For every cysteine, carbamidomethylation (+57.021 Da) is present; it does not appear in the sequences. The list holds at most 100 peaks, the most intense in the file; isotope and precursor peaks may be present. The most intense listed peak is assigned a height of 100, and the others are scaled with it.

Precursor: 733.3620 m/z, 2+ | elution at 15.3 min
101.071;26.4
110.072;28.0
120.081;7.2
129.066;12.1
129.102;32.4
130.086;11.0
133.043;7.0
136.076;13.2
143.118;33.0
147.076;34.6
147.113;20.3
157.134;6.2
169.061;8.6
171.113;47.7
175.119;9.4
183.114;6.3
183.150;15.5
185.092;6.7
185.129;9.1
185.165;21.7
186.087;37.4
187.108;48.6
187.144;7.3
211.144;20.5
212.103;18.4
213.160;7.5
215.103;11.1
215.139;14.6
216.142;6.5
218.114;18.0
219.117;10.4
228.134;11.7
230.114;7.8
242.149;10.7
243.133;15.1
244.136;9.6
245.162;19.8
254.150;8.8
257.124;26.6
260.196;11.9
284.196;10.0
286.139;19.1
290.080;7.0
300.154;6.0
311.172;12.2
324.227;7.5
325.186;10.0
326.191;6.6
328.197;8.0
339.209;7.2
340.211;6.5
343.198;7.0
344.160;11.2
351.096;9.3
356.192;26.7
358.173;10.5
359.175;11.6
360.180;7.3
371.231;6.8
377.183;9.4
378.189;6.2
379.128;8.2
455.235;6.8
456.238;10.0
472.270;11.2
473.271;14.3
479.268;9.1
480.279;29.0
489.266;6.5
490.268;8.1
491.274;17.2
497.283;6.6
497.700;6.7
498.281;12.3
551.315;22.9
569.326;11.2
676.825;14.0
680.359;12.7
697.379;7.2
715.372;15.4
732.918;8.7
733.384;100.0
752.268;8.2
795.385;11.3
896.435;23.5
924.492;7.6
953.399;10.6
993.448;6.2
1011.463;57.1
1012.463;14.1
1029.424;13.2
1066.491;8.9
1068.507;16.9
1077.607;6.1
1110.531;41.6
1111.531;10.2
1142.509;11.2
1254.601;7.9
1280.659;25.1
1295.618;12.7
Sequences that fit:
1. VAGQVDTDEAGYIK: high, 99%
Modified residues: none
Elemental formula: C63H100N16O24
Precursor error: -0.1 ppm
Cleavages seen: 11 of 13
From protein: Thioredoxin reductase 1 (TRR1, P29509)
Protein positions: 257-270
Protein's organism: Saccharomyces cerevisiae
Peptide ends: one end was not made by the enzyme
Order taken from the database: V1-A2, G11-Y12
Peaks accounted for:
- y9, 1011.463
- b2, 171.113
- y10, 1110.531
- a2, 143.118
- y1-H2O, 129.102
- y4, 480.279
- b4, 356.192
- int(AGQ), 257.124
- imm Q, 101.071
- y8, 896.435
- y5, 551.315
- y1, 147.113
- y9 iso1, 1012.463
- imm Y, 136.076
- y6, 680.359
- y12, 1295.618
- y2, 260.196
- b3, 228.134
- y7, 795.385
- y1-NH3, 130.086
- y10 iso1, 1111.531
- a4, 328.197
- y9-H2O, 993.448

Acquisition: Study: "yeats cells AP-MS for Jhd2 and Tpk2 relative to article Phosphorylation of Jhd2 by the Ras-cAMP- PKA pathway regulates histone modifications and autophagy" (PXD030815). The sample was taken from Saccharomyces cerevisiae. Experimental condition: material: affinity-purified protein complexes from cell lysate; medium: YPD rich medium; time: grown to OD600 1.0; extract: anti-FLAG or IgG bead affinity purification, on-bead trypsin digest. The enzyme used for digestion was trypsin. Mass spectrometer Q Exactive HF, fragmentation HCD.